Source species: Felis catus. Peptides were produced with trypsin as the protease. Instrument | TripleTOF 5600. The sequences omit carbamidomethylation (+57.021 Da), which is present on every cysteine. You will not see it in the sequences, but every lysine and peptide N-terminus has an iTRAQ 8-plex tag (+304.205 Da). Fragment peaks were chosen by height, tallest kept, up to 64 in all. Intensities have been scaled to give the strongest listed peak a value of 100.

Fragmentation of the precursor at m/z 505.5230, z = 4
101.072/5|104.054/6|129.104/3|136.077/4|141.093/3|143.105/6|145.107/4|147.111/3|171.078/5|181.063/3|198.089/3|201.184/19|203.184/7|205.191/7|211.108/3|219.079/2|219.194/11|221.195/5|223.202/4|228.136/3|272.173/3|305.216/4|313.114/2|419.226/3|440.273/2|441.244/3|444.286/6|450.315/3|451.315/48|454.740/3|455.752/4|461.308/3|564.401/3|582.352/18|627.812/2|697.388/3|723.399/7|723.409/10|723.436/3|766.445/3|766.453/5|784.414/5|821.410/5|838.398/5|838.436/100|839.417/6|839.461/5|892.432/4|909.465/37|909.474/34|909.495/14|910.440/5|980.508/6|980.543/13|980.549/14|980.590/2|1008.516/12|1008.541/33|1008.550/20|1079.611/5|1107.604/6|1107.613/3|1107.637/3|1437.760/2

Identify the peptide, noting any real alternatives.
RFDDAVVQSDMK
Estimated confidence: 0.99

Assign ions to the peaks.
101.072 -> Imm-Q, 104.054 -> Imm-M, 228.136 -> int. VQ, 451.315 -> y(1), 461.308 -> b(1), 582.352 -> y(2), 697.388 -> y(3), 723.409 -> b(3), 784.414 -> y(4), 821.410 -> b(4)-NH3, 838.436 -> b(4), 892.432 -> b(5)-NH3, 909.474 -> b(5), 980.549 -> a(6), 1008.541 -> b(6), 1079.611 -> a(7), 1107.613 -> b(7)

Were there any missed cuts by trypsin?
Cleavage was missed after R1, for a total of 1.

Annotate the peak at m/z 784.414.
That peak, m/z 784.414, is y(4): the last 4 residues (SDMK), charge 1+.

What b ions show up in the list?
b1, b3, b4, b5, b6 and b7.

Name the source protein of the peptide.
Heat shock protein family A (Hsp70) member 8 (HSPA8, A0ABI7YYV4), residues 86 to 97.